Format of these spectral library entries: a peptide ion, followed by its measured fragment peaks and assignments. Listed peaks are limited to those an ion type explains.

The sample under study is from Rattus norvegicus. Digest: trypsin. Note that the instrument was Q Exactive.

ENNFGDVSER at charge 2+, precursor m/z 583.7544
84.0450;70 "immonium E-H2O"
87.0560;15 "immonium N"
102.0550;15 "a(1)"
120.0810;46 "immonium F"
175.1190;32 "y(1)"
226.0820;26 "b(2)-H2O"
244.0930;23 "b(2)"
340.1240;24 "b(3)-H2O"
391.1920;26 "y(3)"
490.2600;42 "y(4)"
605.2830;22 "y(5)"
662.3090;100 "y(6)"
923.4190;13 "y(8)"
Reliability: 0.99

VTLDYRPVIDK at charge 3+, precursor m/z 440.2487
129.1030;36 "y(1)-H2O"
130.0870;42 "y(1)-NH3"
136.0760;10 "immonium Y"
147.1130;53 "y(1)"
173.1290;54 "a(2)"
187.1440;74 "int. TL-CO"
197.1280;8 "int. PV"
201.1230;23 "b(2)"
215.1390;12 "int. TL"
229.1180;15 "int. LD"
244.1290;16 "y(2)-H2O"
245.1110;12 "y(2)-NH3"
262.1400;48 "y(2)"
375.2240;10 "y(3)"
503.2710;20 "y(8)++"
571.3550;8 "y(5)"
817.4540;9 "a(7)"
845.4390;9 "b(7)"
890.5080;100 "y(7)"
1005.5200;47 "y(8)"
1118.6150;25 "y(9)"
1219.6570;34 "y(10)"
Reliability: 0.99

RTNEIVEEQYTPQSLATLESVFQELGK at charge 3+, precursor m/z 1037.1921
226.1190;18 "int. PQ"
295.1400;13 "int. PQS-H2O"
313.1510;13 "int. PQS"
387.1520;5 "int. EEQ"
446.2610;8 "y(4)"
497.2720;5 "int. PQSLA"
501.2430;7 "b(4)"
557.2930;5 "y(5)-NH3"
574.3200;7 "y(5)"
614.3240;14 "b(5)"
713.3930;25 "b(6)"
721.3880;23 "y(6)"
842.4340;22 "b(7)"
907.4880;24 "y(8)"
971.4760;24 "b(8)"
1099.5380;39 "b(9)"
1149.6130;16 "y(10)"
1234.6030;10 "a(10)"
1250.6550;30 "y(11)"
1262.5980;30 "b(10)"
1321.6930;33 "y(12)"
1335.6470;22 "a(11)"
1345.6340;23 "b(11)-H2O"
1363.6450;100 "b(11)"
1434.7780;9 "y(13)"
1521.8180;14 "y(14)"
1588.7450;6 "b(13)"
1728.8950;7 "y(16)-H2O"
1746.9210;49 "y(16)"
1788.8690;5 "b(15)"
1859.8910;5 "b(16)"
Reliability: 0.99

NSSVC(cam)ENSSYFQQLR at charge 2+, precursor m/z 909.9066
133.0430;9 "immonium C(cam)"
175.1190;18 "y(1)"
185.0550;12 "b(2)-NH3"
202.0820;31 "b(2)"
271.1040;47 "b(3)-H2O"
288.2030;10 "y(2)"
289.1140;8 "b(3)"
290.0800;10 "int. C(cam)E"
370.1720;19 "b(4)-H2O"
404.1230;7 "int. C(cam)EN"
416.2620;14 "y(3)"
544.3200;17 "y(4)"
691.3890;24 "y(5)"
854.4520;20 "y(6)"
941.4830;27 "y(7)"
1028.5200;32 "y(8)"
1124.5439;12 "y(9)-H2O"
1142.5580;50 "y(9)"
1271.5970;41 "y(10)"
1414.5990;14 "y(11)-NH3"
1431.6270;100 "y(11)"
1530.6920;14 "y(12)"
1617.7240;10 "y(13)"
Reliability: 0.99

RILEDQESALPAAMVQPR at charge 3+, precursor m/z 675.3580
175.1190;9 "y(1)"
434.2180;6 "b(7)-NH3++"
499.3030;8 "y(4)"
627.3460;10 "b(5)"
630.3390;8 "y(5)"
701.3750;22 "y(6)"
755.4030;9 "b(6)"
772.4120;17 "y(7)"
869.4640;100 "y(8)"
884.4480;9 "b(7)"
953.4670;11 "b(8)-H2O"
971.4730;7 "b(8)"
1014.5210;16 "a(9)"
1042.5140;41 "b(9)"
1127.6060;16 "a(10)"
1155.6000;20 "b(10)"
Reliability: 0.99